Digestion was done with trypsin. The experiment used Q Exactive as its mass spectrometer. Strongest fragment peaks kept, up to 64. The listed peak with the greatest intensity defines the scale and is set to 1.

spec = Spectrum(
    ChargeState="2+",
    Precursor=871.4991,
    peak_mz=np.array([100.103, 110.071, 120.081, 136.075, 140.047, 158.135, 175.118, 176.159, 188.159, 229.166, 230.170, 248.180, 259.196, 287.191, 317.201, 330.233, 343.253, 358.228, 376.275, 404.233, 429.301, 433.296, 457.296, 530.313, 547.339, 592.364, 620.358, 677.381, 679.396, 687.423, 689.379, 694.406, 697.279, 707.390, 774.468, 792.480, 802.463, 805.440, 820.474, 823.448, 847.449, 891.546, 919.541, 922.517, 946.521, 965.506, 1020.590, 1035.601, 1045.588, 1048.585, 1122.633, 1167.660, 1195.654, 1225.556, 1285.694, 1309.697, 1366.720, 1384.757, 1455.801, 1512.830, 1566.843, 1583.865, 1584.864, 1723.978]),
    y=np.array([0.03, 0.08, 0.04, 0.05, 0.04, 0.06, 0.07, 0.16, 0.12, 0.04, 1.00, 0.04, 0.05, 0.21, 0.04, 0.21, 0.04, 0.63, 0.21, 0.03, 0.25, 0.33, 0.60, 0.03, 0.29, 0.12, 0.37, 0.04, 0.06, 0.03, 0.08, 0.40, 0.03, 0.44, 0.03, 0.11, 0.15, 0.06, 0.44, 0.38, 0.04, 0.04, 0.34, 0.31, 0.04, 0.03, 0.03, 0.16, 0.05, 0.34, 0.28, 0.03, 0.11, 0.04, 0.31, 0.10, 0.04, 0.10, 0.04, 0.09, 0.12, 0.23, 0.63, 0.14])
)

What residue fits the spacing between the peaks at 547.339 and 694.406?
The step is 147.067; phenylalanine (F) has residue mass 147.068 and matches it.

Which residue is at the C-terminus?
Lysine, written K.

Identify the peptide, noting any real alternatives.
(tmt)-GAVYSLVEFNGK(tmt) [very high]

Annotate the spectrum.
120.081: imm. F | 136.075: imm. Y | 230.170: tag ion | 259.196: a(1) | 287.191: b(1) | 330.233: a(2) | 358.228: b(2) | 376.275: y(1) | 429.301: a(3) | 433.296: y(2) | 457.296: b(3) | 530.313: y(3)-NH3 | 547.339: y(3) | 592.364: a(4) | 620.358: b(4) | 677.381: y(4)-NH3 | 679.396: a(5) | 689.379: b(5)-H2O | 694.406: y(4) | 707.390: b(5) | 792.480: a(6) | 802.463: b(6)-H2O | 805.440: y(5)-H2O | 820.474: b(6) | 823.448: y(5) | 891.546: a(7) | 919.541: b(7) | 922.517: y(6) | 1020.590: a(8) | 1035.601: y(7) | 1048.585: b(8) | 1122.633: y(8) | 1167.660: a(9) | 1195.654: b(9) | 1285.694: y(9) | 1309.697: b(10) | 1366.720: b(11) | 1384.757: y(10) | 1455.801: y(11)

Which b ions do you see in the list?
b1, b2, b3, b4, b5, b6, b7, b8, b9, b10 and b11.

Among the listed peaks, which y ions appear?
y1, y2, y3, y4, y5, y6, y7, y8, y9, y10 and y11.

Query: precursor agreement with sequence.
The calculated m/z equals 871.4981; accordingly, the error equals +1.2 ppm.